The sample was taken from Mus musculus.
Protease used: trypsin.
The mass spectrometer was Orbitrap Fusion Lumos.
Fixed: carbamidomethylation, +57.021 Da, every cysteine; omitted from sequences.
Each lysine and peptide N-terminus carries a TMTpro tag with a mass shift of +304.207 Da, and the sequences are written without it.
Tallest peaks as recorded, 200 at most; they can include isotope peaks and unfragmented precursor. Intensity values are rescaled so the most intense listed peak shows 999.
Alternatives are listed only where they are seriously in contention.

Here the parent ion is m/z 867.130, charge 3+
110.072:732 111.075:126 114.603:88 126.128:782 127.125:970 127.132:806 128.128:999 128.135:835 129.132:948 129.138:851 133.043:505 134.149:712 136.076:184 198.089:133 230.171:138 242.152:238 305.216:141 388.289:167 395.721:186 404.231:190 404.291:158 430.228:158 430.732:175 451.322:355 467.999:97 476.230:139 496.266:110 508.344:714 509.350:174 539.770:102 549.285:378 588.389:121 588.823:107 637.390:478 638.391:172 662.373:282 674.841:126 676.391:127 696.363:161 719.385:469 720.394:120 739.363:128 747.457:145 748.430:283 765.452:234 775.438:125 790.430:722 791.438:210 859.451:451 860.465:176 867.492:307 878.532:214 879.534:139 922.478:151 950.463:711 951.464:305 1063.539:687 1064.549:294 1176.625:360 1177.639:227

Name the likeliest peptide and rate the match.
1. EDLGACLLQSACVLQEGK: 99%

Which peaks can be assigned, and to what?
451.322 -> y1+, 508.344 -> y2+, 637.390 -> y3+, 765.452 -> y4+, 878.532 -> y5+, 549.285 -> b2+, 662.373 -> b3+, 719.385 -> b4+, 790.430 -> b5+, 950.463 -> b6+, 1063.539 -> b7+, 1176.625 -> b8+, 748.430 -> y4-NH3+, 242.152 -> internal LQ, 133.043 -> immonium C(cam), 305.216 -> intact tag, 126.128 -> reporter, 127.125 -> reporter, 127.132 -> reporter, 128.128 -> reporter, 128.135 -> reporter, 129.132 -> reporter, 129.138 -> reporter, 134.149 -> reporter, 509.350 -> y2+ 13C, 638.391 -> y3+ 13C, 720.394 -> b4+ 13C, 791.438 -> b5+ 13C, 879.534 -> y5+ 13C, 951.464 -> b6+ 13C, 1064.549 -> b7+ 13C

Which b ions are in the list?
b2, b3, b4, b5, b6, b7 and b8.

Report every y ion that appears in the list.
y1, y2, y3, y4 and y5.